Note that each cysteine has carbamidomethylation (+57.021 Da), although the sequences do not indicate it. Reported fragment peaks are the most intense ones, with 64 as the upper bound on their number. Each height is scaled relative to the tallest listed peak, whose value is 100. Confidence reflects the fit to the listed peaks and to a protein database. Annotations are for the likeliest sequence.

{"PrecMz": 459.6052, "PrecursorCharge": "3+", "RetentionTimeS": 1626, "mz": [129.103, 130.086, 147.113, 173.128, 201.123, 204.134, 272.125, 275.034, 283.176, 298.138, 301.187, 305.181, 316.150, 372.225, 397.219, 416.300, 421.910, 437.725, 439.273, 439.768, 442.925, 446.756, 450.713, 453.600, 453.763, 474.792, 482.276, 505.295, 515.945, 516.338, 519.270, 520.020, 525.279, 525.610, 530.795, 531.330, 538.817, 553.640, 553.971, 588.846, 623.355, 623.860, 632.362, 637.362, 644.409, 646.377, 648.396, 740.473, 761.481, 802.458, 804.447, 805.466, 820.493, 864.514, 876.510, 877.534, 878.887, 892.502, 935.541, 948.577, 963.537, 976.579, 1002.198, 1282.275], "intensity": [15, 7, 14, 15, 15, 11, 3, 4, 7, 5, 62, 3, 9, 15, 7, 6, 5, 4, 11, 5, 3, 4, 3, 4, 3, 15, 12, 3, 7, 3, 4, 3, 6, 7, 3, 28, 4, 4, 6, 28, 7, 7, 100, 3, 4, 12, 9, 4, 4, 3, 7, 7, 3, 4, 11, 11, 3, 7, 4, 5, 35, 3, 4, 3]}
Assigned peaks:
y1 +K: 147.11
y2 +G: 204.13
y3 +P: 301.19
y4 +A: 372.23
y7 +RIV: 740.47
y8 +H: 877.53
y8(2+): 439.27
y9 +A: 948.58
y9(2+): 474.79
y10(2+) +I: 531.33
y11(2+) +D: 588.85
y12(2+) +S: 632.36
y12(3+): 421.91
b2 +LS: 201.12
b3 +D: 316.15
b7(2+): 397.22
b8(2+) +I: 453.76
b10(2+) +VA: 538.82
y1-H2O: 129.10
y1-NH3: 130.09
y3-H2O: 283.18
y12-H2O(2+): 623.36
b3-H2O: 298.14
a2: 173.13
precursor-H2O(3+): 453.60
y12-H2O(2+) iso1: 623.86
Likeliest peptide: LSDIAHRIVAPGK [very strong, 99%]
Chemical formula: C61H105N19O17 | Backbone bonds with an ion: 12 of 12 | Neutral mass: 1375.794 Da

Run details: This one is from Homo sapiens. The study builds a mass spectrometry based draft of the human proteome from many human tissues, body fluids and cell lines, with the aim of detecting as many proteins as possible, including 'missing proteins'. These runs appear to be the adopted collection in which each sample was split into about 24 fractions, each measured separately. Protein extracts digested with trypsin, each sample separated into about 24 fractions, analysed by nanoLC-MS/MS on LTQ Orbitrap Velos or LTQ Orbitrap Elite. Dissociation method: HCD.